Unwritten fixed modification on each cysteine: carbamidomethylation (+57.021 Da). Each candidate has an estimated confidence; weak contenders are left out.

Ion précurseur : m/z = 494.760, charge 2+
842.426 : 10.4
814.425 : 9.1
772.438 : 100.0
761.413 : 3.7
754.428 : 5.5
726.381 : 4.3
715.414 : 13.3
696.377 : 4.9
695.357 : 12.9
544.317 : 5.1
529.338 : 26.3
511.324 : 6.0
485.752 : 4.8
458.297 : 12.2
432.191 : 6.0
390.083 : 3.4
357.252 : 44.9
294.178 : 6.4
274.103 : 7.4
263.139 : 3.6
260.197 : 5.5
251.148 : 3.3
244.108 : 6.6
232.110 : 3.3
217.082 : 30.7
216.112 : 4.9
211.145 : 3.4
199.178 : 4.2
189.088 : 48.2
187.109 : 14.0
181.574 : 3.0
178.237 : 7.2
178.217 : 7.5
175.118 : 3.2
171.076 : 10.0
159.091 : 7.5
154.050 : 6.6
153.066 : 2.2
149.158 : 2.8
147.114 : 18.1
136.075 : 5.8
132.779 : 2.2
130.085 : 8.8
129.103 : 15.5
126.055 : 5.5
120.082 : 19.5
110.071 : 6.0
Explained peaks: y(1) 147.114, y(2) 260.197, y(3) 357.252, y(4) 458.297, y(5) 529.338, y(6) 715.414, y(7) 772.438, b(2) 217.082, b(3) 274.103, y(1)-18 129.103, y(1)-17 130.085, y(5)-18 511.324, y(7)-18 754.428, a(2) 189.088, parent-18^2 485.752, internal-PL 211.145, internal-GW-28 216.112, internal-GW 244.108, imm. W 159.091
Proposed peptides: {"SEGWATPLK": "99%"}
Calculated mass: 987.5025 Da
Explained intensity: 68%
Bond coverage: 7 of 8
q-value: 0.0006
Neutral mass: 987.505 Da
Residues whose order the peaks leave open: S1-E2

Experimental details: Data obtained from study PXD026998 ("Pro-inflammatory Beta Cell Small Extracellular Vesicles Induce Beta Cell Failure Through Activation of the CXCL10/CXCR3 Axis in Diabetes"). The specimen is from Mus musculus. Sample details: strain: MIN6; material: small extracellular vesicles from beta cells. Digest: trypsin. The peptide ions were fragmented by HCD; the mass spectrometer was Orbitrap Fusion Lumos.